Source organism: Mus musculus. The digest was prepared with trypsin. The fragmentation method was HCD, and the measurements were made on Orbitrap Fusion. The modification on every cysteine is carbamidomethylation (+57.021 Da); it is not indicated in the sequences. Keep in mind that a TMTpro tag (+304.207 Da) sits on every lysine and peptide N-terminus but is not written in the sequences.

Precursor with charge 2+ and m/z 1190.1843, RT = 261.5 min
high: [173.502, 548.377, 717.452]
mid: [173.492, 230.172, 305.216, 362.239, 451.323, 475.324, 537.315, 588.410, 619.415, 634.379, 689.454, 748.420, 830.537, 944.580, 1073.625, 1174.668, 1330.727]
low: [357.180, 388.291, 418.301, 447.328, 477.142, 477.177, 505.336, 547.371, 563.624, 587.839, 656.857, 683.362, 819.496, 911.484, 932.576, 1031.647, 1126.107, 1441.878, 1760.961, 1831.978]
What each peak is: cleaved tag (305.216), EIN internal (357.180), b(1) (362.239), a(2) (447.328), y(1) (451.323), b(2) (475.324), y(2) (548.377), b(3) (588.410), y(3) (619.415), a(4) (689.454), b(4) (717.452), y(5) (819.496), b(5) (830.537), y(6) (932.576), b(6) (944.580), y(7) (1031.647), b(7) (1073.625), b(8) (1174.668), b(10)-H2O (1330.727), b(14) (1760.961)
First choice: GILEINETSSVLEAAPK, 0.99
Intensity explained: 60%
Cleavages seen: 14 of 16
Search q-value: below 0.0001
Measured neutral mass: 2378.354 Da
Residues the ladder does not order: E13-A14